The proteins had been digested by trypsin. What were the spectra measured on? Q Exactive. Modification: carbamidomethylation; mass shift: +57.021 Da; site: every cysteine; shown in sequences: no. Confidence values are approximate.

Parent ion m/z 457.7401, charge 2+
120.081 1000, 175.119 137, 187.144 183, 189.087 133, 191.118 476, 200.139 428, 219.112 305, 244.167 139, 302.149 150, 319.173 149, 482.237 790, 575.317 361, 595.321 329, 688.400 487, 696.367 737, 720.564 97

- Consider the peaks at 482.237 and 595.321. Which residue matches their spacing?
  A residue mass of 113.084, that of leucine or isoleucine (L/I), matches the observed gap of 113.084.

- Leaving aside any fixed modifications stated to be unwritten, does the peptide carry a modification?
  Nope.

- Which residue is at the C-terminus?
  Arginine, written R.

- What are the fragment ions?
  - imm F, 120.08
- y1, 175.12
- a2, 191.12
- b2, 219.11
- b3-H2O, 302.15
- y3, 319.17
- y4, 482.24
- y5, 595.32
- y6, 696.37

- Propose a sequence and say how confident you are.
  FATLYSGR
Assignment confidence: confident

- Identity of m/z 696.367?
  The ion y6 gives the peak at m/z 696.367; it corresponds to the last 6 residues (TLYSGR), charge 1+.

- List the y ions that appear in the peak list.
  y1, y3, y4, y5 and y6.

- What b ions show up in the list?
  b2.